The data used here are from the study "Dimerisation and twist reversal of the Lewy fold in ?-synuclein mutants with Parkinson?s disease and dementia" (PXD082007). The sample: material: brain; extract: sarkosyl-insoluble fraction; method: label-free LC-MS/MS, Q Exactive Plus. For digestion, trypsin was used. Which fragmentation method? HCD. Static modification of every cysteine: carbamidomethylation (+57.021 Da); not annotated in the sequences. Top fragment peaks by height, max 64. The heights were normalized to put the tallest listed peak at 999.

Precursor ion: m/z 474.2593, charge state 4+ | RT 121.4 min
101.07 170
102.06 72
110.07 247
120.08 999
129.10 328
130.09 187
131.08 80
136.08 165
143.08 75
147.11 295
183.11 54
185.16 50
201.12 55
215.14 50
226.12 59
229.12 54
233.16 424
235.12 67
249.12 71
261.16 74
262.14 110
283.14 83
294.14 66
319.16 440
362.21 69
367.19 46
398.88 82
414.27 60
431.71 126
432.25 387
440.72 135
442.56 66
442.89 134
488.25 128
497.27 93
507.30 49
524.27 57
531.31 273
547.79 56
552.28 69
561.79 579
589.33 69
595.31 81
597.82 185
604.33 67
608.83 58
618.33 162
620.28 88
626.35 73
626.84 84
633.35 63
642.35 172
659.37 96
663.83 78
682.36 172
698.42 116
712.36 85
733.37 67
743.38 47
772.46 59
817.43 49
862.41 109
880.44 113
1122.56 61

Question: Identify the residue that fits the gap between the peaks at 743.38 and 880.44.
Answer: Difference 137.06, in line with histidine (H) (residue mass 137.06).

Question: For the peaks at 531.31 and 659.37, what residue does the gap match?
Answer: gap=128.06; residue=glutamine (Q); residue mass=128.06

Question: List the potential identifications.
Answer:
* FIDNPRHIEIQVLGDK, probability 99%

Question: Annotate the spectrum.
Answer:
mz,ion
147.11,y1
262.14,y2
319.16,y3
432.25,y4
531.31,y5
659.37,y6
772.46,y7
817.43,y14^2
261.16,b2
743.38,b6
880.44,b7
440.72,b7^2
497.27,b8^2
1122.56,b9
561.79,b9^2
618.33,b10^2
682.36,b11^2
129.10,y1-H2O
130.09,y1-NH3
642.35,y6-NH3
233.16,a2
201.12,int ID-CO
229.12,int ID
633.35,int PRHIE
101.07,imm(Q)
102.06,imm(E)
110.07,imm(H)
120.08,imm(F)

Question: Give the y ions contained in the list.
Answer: y1, y2, y3, y4, y5, y6, y7 and y14.

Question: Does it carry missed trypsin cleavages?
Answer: After R6; 1 in total.